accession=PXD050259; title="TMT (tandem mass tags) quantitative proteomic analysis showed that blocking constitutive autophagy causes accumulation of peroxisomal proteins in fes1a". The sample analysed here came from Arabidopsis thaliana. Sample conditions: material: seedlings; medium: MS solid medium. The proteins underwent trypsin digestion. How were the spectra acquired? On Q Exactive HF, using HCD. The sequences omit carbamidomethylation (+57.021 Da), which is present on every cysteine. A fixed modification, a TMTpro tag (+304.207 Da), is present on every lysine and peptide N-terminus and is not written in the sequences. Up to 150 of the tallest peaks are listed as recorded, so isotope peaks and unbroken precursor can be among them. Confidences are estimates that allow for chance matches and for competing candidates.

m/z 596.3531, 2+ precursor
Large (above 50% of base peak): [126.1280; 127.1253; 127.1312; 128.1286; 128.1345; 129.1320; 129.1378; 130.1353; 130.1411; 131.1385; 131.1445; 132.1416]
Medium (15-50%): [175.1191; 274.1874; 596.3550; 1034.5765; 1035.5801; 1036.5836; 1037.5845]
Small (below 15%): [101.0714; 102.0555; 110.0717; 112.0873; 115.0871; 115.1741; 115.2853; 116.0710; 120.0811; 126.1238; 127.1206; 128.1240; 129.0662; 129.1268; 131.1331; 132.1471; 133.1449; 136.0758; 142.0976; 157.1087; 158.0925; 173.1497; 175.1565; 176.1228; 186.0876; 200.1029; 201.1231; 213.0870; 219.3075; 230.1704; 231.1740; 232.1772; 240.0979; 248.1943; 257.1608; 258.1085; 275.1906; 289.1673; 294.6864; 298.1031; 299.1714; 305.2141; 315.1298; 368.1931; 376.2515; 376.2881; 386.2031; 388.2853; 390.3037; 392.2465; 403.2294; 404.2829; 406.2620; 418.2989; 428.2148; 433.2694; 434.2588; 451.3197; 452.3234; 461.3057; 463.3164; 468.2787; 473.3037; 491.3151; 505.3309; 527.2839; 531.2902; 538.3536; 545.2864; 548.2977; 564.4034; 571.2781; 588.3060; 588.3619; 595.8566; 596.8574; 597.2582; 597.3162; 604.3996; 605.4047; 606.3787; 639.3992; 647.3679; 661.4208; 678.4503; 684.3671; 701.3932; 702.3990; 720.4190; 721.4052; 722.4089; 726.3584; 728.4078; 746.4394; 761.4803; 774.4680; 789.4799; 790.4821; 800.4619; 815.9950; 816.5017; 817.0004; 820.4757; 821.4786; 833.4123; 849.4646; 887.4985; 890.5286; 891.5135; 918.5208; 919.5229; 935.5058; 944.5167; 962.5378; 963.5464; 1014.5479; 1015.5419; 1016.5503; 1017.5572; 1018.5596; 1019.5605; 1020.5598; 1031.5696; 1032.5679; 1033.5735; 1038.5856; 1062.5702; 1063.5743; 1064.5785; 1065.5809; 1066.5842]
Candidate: SVLGQEVR - 99%
Formula: C45[13C]7H91N13[15N]2O16; Precursor mass error: -2.3 ppm
Peak annotations: imm Q (101.0714); imm E (102.0555); imm R-17 (112.0873); reporter (126.1238); reporter (126.1280); reporter (127.1206); reporter (127.1253); reporter (127.1312); reporter (128.1240); reporter (128.1286); reporter (128.1345); reporter (129.1268); reporter (129.1320); reporter (129.1378); reporter (130.1353); reporter (130.1411); reporter (131.1331); reporter (131.1385); reporter (131.1445); reporter (132.1416); reporter (132.1471); reporter (133.1449); y1-18 (157.1087); y1-17 (158.0925); y1 (175.1191); y1 M+1 (176.1228); y2-17 (257.1608); y2 (274.1874); y2 M+1 (275.1906); LGQ internal (299.1714); whole tag (305.2141); GQE internal (315.1298); y3-17 (386.2031); b1 (392.2465); y3 (403.2294); LGQE internal (428.2148); a2 (463.3164); b2-18 (473.3037); b2 (491.3151); y4 (531.2902); y5-17 (571.2781); y5 (588.3060); parent^2 (596.3550); parent^2 M+1 (596.8574); b3 (604.3996); b3 M+1 (605.4047); b4 (661.4208); y6-17 (684.3671); y6 (701.3932); y6 M+1 (702.3990); a5 (761.4803); b5 (789.4799); b5 M+1 (790.4821); y7 (800.4619); a6 (890.5286); b6 (918.5208); b6 M+1 (919.5229)
Apparently also in the isolation window: TVTDVAQQTSK [z=3] - y1 (451.3197); b2 (505.3309); y2 (538.3536); b3 (606.3787); y3 (639.3992); b4 (721.4052); b5 (820.4757); b6 (891.5135)